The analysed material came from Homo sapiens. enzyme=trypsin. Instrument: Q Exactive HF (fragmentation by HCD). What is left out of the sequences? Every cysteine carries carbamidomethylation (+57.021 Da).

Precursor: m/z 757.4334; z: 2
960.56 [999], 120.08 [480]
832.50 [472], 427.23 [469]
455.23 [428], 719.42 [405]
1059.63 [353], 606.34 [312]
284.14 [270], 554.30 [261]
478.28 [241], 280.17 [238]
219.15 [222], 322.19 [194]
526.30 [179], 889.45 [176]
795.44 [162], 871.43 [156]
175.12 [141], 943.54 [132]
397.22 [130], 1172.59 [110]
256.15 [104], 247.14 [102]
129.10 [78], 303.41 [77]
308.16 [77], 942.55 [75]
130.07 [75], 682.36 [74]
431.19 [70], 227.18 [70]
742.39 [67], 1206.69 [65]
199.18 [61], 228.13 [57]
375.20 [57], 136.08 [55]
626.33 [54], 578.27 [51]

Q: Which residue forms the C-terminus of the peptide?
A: That is arginine (R).

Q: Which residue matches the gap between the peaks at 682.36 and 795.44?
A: The difference is 113.08, which corresponds to leucine or isoleucine (L/I), residue mass 113.08.

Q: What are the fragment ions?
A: 175.12 (y1); 322.19 (y2); 478.28 (y4); 606.34 (y5); 719.42 (y6); 832.50 (y7); 960.56 (y8); 1059.63 (y9); 1206.69 (y10); 308.16 (b3); 455.23 (b4); 554.30 (b5); 682.36 (b6); 795.44 (b7); 943.54 (y8-NH3); 280.17 (a3); 427.23 (a4); 526.30 (a5); 199.18 (internal-LL-CO); 219.15 (internal-VF-CO); 227.18 (internal-LL); 228.13 (internal-VQ); 247.14 (internal-VF); 375.20 (internal-FVQ); 120.08 (immonium F)

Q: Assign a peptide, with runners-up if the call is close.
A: [Gln->pyro-Glu]-QPVFVQLLQGVFR
Est. probability: 0.99

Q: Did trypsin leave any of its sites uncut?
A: Count: 0.

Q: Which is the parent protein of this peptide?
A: Inositol 1,4,5-trisphosphate-gated calcium channel ITPR1 (ITPR1, Q14643), residues 1515 to 1527.